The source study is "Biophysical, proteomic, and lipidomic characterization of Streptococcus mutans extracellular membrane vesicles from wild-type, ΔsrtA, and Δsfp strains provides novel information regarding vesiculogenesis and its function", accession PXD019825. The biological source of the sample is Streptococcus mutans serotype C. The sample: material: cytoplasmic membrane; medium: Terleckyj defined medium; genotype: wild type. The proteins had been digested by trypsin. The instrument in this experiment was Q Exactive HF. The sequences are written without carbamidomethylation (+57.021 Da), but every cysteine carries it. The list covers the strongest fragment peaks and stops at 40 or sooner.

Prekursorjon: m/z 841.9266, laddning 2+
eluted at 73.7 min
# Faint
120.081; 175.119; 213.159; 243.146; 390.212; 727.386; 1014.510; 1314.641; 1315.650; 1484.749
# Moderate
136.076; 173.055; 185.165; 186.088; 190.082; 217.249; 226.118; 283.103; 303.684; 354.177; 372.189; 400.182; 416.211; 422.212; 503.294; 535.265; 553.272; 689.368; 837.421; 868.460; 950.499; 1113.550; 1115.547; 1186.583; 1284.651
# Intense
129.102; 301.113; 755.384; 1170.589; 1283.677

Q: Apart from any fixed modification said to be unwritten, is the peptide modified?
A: No modifications to list.

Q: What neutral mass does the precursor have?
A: The m/z less the proton mass (1.00728), all multiplied by 2, is 1681.839 Da.

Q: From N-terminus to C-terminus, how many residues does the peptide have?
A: 16 residues long.

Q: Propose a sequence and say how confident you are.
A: DGQVIGYLGQVHPQTA
Confidence: very high

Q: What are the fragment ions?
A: 416.211 [y4], 553.272 [y5], 837.421 [y8], 950.499 [y9], 1170.589 [y11], 1283.677 [y12], 173.055 [b2], 301.113 [b3], 400.182 [b4], 535.265 [y5-H2O], 283.103 [b3-H2O], 372.189 [a4], 185.165 [int(VI-CO)], 186.088 [int(GQ)], 213.159 [int(VI)], 226.118 [int(PQ)], 422.212 [int(GQVH)], 136.076 [immonium Y]

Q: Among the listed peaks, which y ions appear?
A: y4, y5, y8, y9, y11 and y12.

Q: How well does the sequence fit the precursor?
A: The deviation from the calculated m/z of 841.9285 is -2.2 ppm.